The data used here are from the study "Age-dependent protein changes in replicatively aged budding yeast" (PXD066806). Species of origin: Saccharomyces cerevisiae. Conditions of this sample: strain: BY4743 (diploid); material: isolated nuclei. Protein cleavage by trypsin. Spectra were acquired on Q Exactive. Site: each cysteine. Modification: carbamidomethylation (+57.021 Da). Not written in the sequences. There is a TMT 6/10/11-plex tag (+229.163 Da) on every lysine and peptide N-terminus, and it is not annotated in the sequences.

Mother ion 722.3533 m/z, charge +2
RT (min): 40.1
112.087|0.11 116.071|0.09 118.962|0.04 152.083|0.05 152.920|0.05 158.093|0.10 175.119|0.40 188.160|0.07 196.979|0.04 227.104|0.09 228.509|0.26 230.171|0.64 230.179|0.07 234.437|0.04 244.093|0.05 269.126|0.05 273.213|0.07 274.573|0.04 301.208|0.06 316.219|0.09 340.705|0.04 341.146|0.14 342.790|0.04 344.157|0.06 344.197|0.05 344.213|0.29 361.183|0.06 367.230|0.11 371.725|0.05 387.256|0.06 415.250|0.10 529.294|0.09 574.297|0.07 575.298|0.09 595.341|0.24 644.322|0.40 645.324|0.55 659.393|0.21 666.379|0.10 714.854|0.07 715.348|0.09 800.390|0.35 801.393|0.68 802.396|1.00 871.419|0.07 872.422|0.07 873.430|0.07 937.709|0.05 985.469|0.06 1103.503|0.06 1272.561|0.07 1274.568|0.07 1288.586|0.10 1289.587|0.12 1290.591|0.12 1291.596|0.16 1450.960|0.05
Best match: NANDPENVGER 99%
Modifications: only the fixed ones; Precursor error: -2.2 ppm; Intensity explained: 35%; Bond coverage: 7 of 10; Protein: Pleiotropic ABC efflux transporter of multiple drugs (PDR5, P33302); Precursor neutral mass: 1442.692 Da; Stretches of unproven order: P5-E6, N7-V8, G9-E10
Matched peaks:
* 175.119 = y1
* 361.183 = y3
* 574.297 = y5
* 800.390 = y7
* 344.213 = b1
* 415.250 = b2
* 529.294 = b3
* 644.322 = b4
* 158.093 = y1-NH3
* 344.157 = y3-NH3
* 316.219 = a1
* 387.256 = a2
* 341.146 = internal-PEN
* 112.087 = R-NH3 immonium
* 230.171 = tag ion